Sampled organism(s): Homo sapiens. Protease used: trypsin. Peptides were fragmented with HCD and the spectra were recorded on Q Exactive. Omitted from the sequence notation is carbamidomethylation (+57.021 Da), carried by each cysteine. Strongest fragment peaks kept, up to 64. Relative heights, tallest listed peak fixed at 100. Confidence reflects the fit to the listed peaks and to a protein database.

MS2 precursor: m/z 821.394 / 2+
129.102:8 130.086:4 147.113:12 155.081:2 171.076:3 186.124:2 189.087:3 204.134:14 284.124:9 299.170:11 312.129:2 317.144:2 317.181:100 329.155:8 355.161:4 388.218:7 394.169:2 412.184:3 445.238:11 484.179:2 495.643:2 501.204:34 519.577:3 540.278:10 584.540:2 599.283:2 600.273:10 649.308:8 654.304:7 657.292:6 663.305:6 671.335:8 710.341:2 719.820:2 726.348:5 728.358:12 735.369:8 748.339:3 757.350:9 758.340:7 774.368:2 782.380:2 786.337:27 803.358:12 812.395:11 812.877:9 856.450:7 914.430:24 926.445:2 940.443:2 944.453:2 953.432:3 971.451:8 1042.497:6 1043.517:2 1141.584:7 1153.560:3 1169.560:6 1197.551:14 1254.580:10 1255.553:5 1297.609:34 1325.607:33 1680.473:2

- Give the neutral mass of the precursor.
  Mass (neutral) 1640.773 Da, computed as (m/z − 1.00728) × 2.

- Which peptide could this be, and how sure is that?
  GDRGDVGEKGPEGAP[Oxidation]GK (0.90)

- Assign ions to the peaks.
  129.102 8 y1-H2O
130.086 4 y1-NH3
147.113 12 y1
155.081 2 internal-GP
171.076 3 internal-P[Oxidation]G
186.124 2 y2-H2O
189.087 3 ?
204.134 14 y2
284.124 9 internal-GPE
299.170 11 y3-H2O
312.129 2 b3-NH3
317.144 2 ?
317.181 100 y3
329.155 8 b3
355.161 4 internal-PEGA
388.218 7 y4
394.169 2 ?
412.184 3 ?
445.238 11 y5
484.179 2 b5-NH3
495.643 2 ?
501.204 34 b5
519.577 3 ?
540.278 10 ?
584.540 2 ?
599.283 2 b12++
600.273 10 b6
649.308 8 ?
654.304 7 y7-NH3
657.292 6 b7
663.305 6 b14++
671.335 8 y7
710.341 2 y8-H2O
719.820 2 ?
726.348 5 ?
728.358 12 y8
735.369 8 y15++
748.339 3 b16++
757.350 9 ?
758.340 7 a8
774.368 2 ?
782.380 2 ?
786.337 27 b8
803.358 12 ?
812.395 11 p-H2O++
812.877 9 p-NH3++
856.450 7 y9
914.430 24 b9
926.445 2 ?
940.443 2 ?
944.453 2 ?
953.432 3 b10-H2O
971.451 8 b10
1042.497 6 ?
1043.517 2 ?
1141.584 7 y12
1153.560 3 ?
1169.560 6 ?
1197.551 14 b12
1254.580 10 b13
1255.553 5 ?
1297.609 34 a14
1325.607 33 b14
1680.473 2 ?